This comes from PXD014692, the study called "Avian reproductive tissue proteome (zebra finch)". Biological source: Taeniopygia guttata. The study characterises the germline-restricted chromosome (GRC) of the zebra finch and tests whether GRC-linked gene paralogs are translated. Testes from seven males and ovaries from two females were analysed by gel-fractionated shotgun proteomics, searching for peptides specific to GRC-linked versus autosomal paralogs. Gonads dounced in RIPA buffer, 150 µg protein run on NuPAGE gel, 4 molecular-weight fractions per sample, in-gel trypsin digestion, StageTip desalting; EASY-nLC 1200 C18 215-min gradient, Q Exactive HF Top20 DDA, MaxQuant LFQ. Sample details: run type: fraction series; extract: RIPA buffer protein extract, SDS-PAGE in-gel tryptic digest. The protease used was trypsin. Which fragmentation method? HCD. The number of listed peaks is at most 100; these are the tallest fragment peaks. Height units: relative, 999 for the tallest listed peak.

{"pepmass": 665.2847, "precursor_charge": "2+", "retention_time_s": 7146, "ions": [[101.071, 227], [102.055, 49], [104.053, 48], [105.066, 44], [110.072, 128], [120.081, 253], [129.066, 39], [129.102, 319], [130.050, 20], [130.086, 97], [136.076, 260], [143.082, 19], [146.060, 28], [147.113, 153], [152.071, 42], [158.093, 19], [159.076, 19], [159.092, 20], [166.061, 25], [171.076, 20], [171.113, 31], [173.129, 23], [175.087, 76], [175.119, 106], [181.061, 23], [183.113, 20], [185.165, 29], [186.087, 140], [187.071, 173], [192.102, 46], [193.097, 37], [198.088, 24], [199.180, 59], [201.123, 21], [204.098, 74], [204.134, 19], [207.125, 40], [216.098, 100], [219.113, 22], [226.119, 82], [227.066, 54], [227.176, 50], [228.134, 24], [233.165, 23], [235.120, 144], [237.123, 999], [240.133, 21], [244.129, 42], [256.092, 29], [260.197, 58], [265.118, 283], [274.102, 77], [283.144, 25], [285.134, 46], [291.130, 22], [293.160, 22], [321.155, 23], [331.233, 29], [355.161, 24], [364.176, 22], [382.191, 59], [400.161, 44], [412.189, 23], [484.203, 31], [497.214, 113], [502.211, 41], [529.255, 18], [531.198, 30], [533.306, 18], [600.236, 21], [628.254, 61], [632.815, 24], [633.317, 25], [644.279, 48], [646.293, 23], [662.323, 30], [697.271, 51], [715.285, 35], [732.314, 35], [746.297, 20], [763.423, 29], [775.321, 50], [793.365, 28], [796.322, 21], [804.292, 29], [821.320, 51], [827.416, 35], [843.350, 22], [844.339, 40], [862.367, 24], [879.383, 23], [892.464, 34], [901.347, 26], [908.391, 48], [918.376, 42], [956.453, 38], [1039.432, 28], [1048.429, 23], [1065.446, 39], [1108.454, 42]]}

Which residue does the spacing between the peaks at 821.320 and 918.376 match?
The gap comes to 97.056. The residue that fits is proline (P), residue mass 97.053.

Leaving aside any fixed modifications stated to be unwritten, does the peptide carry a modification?
No, none to report.

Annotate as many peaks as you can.
y2 +QG 204.10, y3 +S 291.13, y7 821.32, y8 +P 918.38, y9 +F 1065.45, b2 +TY 265.12, b3 +F 412.19, b5 +PH 646.29, b6 +F 793.37, b7 +D 908.39, b8 +M 1039.43, y2-H2O 186.09, y2-NH3 187.07, y3-NH3 274.10, y7-NH3 804.29, y8-NH3 901.35, y9-NH3 1048.43, b9-H2O 1108.45, a2 237.12, SQ-H2O internal 198.09, PH-CO internal 207.13, SQ internal 216.10, PH internal 235.12, HF internal 285.13, HFD internal 400.16, PHFD internal 497.21, FPHF internal 529.26, HFDM internal 531.20, PHFDM internal 628.25, PHFDMS internal 715.29, immonium Q 101.07, immonium M 104.05, immonium H 110.07, immonium F 120.08, immonium Y 136.08

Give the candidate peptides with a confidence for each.
TYFPHFDMSQG
Confidence: high, 99%

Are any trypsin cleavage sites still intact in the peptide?
None were missed.

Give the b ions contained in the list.
b2, b3, b5, b6, b7 and b8.

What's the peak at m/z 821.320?
That's y7 at m/z 821.320, in other words the last 7 residues (HFDMSQG), charge 1+.